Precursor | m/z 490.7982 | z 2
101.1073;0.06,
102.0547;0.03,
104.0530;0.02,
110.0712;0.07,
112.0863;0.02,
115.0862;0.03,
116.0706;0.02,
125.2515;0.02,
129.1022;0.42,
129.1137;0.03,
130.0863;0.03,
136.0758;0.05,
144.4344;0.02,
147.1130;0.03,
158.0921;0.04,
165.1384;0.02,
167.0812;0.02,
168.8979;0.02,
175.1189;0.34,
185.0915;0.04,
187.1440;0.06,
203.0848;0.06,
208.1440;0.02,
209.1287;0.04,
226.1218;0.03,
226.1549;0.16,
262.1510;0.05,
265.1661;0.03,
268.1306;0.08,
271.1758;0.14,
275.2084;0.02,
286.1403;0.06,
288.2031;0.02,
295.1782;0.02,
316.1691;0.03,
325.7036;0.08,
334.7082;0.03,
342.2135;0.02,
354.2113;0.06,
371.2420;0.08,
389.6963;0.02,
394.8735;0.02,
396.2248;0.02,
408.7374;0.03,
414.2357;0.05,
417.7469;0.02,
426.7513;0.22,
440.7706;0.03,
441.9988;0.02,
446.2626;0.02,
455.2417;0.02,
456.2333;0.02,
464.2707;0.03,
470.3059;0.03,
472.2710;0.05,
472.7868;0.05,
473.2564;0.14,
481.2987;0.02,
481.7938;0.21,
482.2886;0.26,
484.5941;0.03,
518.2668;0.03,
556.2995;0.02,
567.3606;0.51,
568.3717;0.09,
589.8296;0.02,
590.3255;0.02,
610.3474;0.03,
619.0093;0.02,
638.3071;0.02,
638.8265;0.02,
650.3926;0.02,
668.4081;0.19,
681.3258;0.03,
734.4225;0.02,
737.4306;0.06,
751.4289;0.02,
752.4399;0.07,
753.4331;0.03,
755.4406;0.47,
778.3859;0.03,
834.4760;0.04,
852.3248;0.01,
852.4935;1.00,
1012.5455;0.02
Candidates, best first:
#1 KPSTPVPVR (very strong)
Error: +0.4 ppm
Intensity explained: 66%
Bonds covered: 8 of 8
Order taken from the database: none
Labelled peaks: a1 at 101.1073 | imm(R-NH3) at 112.0863 | imm(R) at 129.1137 | y1-NH3 at 158.0921 | internal PS-H2O at 167.0812 | y1 at 175.1189 | internal PS at 185.0915 | b2-H2O at 208.1440 | b2-NH3 at 209.1287 | b2 at 226.1549 | internal PST-H2O at 268.1306 | internal PST at 286.1403 | b3-H2O at 295.1782 | y6-H2O++ at 325.7036 | y6++ at 334.7082 | b7++ at 354.2113 | y3 at 371.2420 | b4-H2O at 396.2248 | b4 at 414.2357 | y8-H2O++ at 417.7469 | y8++ at 426.7513 | y4 at 470.3059 | precursor-H2O++ at 481.7938 | precursor-NH3++ at 482.2886 | y5 at 567.3606 | y6-H2O at 650.3926 | y6 at 668.4081 | y7-H2O at 737.4306 | y7 at 755.4406 | y8-H2O at 834.4760 | y8 at 852.4935

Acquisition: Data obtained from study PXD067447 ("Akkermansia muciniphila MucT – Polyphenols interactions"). Sample origin: Akkermansia muciniphila ATCC BAA-835. Recorded for this sample: strain: MucT (ATCC BAA-835); material: cells; medium: basal medium; treatment: vehicle control; time: 21 h. Digestion: trypsin. Recorded with HCD fragmentation (instrument: Orbitrap Exploris 480).